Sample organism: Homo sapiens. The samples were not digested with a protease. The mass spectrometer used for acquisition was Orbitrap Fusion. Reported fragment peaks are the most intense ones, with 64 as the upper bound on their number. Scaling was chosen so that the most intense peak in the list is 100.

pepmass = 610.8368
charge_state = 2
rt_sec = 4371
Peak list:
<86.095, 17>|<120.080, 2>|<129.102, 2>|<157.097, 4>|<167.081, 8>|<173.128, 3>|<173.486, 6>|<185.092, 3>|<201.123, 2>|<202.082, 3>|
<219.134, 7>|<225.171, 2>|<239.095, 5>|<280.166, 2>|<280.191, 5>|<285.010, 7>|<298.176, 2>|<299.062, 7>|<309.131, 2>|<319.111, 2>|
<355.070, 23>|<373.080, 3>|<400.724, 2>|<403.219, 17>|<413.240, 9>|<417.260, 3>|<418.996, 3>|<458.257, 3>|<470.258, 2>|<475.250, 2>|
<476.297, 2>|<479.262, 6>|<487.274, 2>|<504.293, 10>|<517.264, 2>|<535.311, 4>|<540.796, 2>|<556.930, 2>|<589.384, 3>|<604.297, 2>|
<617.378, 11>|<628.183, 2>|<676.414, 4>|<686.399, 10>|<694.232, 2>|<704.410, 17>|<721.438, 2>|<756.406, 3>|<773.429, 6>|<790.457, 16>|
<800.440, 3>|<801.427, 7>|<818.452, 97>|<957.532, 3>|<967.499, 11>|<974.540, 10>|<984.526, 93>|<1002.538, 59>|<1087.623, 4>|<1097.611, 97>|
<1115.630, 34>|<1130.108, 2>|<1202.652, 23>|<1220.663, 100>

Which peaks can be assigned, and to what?
y2 +LS at 219.134, y4 +PS at 403.219, y5 +N at 517.264, y6 +S at 604.297, b3 +RLF at 417.260, b4 +S at 504.293, b5 +L at 617.378, b6 +S at 704.410, b7 +N at 818.452, b8(2+) +P at 458.257, b9 +S at 1002.538, b10 +L at 1115.630, y2-H2O at 201.123, b6-H2O at 686.399, b7-H2O at 800.440, b7-NH3 at 801.427, b7-H2O(2+) at 400.724, b9-H2O at 984.526, b10-H2O at 1097.611, a4 at 476.297, a5 at 589.384, a6 at 676.414, a7 at 790.457, a9 at 974.540, a10 at 1087.623, prec at 1220.663, int PS-CO at 157.097, int PS-H2O at 167.081, int PS at 185.092, int SN at 202.082, int PSL-H2O at 280.166, int PSL at 298.176, L/I immonium at 86.095, F immonium at 120.080

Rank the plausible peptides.
RLFSLSNPSLS, probability 99%